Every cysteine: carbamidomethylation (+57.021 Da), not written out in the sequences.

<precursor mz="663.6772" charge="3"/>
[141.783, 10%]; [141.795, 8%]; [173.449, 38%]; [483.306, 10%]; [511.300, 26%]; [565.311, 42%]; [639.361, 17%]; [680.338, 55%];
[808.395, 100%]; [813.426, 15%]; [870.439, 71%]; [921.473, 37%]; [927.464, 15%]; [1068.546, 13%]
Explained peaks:
- 565.311: y4
- 680.338: y5
- 808.395: y6
- 921.473: y7
- 511.300: b5
- 639.361: b6
- 813.426: b8
- 870.439: b9
- 1068.546: b11
- 483.306: a5
Best hit: SRGPIQSSGPTIQDYLNR
Est. probability: 90%
Chemical formula: C84H137N27O29; Calculated monoisotopic mass: 1988.0076 Da; Precursor mass error: +1.1 ppm; Neutral mass: 1988.010 Da

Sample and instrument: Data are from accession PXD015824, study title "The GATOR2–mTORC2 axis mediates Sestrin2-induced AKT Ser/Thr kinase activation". Species of origin: Homo sapiens. Enzyme: trypsin. Acquisition: HCD on Orbitrap Fusion.